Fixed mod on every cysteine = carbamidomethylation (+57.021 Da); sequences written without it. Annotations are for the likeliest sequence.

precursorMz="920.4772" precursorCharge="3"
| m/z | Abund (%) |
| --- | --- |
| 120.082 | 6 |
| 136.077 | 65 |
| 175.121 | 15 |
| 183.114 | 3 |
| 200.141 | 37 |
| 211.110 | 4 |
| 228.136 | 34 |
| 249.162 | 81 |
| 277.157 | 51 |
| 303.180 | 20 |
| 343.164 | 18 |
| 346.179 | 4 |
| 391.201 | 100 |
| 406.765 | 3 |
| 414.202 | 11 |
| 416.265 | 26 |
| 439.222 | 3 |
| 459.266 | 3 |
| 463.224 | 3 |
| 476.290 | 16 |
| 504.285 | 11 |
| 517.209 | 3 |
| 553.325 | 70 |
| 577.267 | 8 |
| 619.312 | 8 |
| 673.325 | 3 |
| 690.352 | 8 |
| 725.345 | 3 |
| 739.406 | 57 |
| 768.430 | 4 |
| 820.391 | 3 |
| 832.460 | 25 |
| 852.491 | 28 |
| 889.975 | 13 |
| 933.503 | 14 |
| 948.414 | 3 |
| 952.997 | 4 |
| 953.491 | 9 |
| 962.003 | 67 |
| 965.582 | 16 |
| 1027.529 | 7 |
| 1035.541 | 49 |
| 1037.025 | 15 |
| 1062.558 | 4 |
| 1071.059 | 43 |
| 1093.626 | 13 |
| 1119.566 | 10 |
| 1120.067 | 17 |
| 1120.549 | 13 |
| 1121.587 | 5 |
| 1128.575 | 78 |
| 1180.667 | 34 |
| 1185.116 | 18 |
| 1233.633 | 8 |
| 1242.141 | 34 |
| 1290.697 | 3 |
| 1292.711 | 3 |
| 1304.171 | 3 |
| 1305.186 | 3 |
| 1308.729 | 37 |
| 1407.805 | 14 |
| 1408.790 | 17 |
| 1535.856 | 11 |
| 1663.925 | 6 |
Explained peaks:
m/z 175.121: y1
m/z 303.180: y2
m/z 416.265: y3
m/z 553.325: y4
m/z 739.406: y5
m/z 852.491: y6
m/z 965.582: y7
m/z 1093.626: y8
m/z 1180.667: y9
m/z 1308.729: y10
m/z 1407.805: y11
m/z 1535.856: y12
m/z 768.430: y12^2
m/z 1663.925: y14
m/z 832.460: y14^2
m/z 889.975: y15^2
m/z 962.003: y17^2
m/z 1035.541: y18^2
m/z 1071.059: y19^2
m/z 1128.575: y20^2
m/z 1185.116: y21^2
m/z 1242.141: y22^2
m/z 277.157: b2
m/z 391.201: b3
m/z 504.285: b4
m/z 619.312: b5
m/z 690.352: b6
m/z 952.997: y17-H2O^2
m/z 953.491: y17-NH3^2
m/z 1119.566: y20-H2O^2
m/z 1120.067: y20-NH3^2
m/z 1233.633: y22-NH3^2
m/z 673.325: b6-NH3
m/z 820.391: b7-NH3
m/z 249.162: a2
m/z 476.290: a4
m/z 200.141: LN-CO internal
m/z 228.136: LN internal
m/z 343.164: NID internal
m/z 414.202: NIDA internal
m/z 120.082: immonium F
m/z 136.077: immonium Y
Proposed sequence: YLNIDAFGSDGAQVQSQLLWHLQR
Posterior probability: 0.99
Close rivals: none in contention
PTMs: none
Theoretical neutral mass: 2758.3827 Da
Mass error: +9.8 ppm
Intensity explained: 90%
Source protein: Probable N-acetyltransferase 16 (NAT16, Q8N8M0)
Taxon: Homo sapiens
Order taken from the database: Y1-L2, G8-S9, G11-A12

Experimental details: Sample species: Homo sapiens. The protease here was trypsin. The method of fragmentation was HCD.